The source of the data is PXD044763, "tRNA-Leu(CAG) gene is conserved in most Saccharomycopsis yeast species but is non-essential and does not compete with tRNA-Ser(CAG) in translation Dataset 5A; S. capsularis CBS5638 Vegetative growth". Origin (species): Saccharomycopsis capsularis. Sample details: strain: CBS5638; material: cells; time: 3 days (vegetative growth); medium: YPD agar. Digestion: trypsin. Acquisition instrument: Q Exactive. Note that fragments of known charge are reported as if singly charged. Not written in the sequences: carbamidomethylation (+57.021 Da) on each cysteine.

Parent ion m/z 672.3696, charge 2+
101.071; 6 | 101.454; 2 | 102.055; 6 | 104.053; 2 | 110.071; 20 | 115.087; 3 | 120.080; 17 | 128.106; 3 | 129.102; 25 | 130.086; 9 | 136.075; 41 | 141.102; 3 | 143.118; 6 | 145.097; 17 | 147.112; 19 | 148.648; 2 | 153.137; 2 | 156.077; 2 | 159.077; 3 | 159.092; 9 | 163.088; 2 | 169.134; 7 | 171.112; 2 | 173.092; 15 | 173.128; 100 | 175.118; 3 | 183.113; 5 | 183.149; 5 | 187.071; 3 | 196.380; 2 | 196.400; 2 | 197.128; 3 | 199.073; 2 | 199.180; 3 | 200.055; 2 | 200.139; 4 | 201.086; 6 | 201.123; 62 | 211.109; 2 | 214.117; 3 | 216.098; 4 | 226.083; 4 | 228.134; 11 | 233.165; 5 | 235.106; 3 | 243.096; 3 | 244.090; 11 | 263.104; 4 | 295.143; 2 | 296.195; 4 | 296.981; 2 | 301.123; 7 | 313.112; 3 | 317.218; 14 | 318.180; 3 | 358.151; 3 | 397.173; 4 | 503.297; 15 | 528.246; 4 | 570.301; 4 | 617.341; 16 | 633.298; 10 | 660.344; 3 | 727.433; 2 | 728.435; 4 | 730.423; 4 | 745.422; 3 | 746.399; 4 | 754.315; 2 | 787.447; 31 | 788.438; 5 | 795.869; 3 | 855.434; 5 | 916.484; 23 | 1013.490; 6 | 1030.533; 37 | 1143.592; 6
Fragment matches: 147.112 is y1 | 317.218 is y3 | 503.297 is y4 | 617.341 is y5 | 730.423 is y6 | 787.447 is y7 | 916.484 is y8 | 1030.533 is y9 | 201.123 is b2 | 129.102 is y1-H2O | 130.086 is y1-NH3 | 183.113 is b2-H2O | 296.195 is b3-H2O | 173.128 is a2 | 143.118 is int GI-CO | 159.077 is int EG-CO | 171.112 is int GI | 187.071 is int EG | 200.139 is int IN-CO | 228.134 is int IN | 358.151 is int NWG | 102.055 is imm E | 159.092 is imm W
Rank 1: SIINEGINWGIK - 99%
Modified residues: none; Chemical formula: C61H98N16O18; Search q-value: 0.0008; Protein: Tcb3 protein (DASC09_060740, A0AAV5QX88); Neutral mass: 1342.725 Da; Order not fixed by the main ion series: S1-I2, G10-I11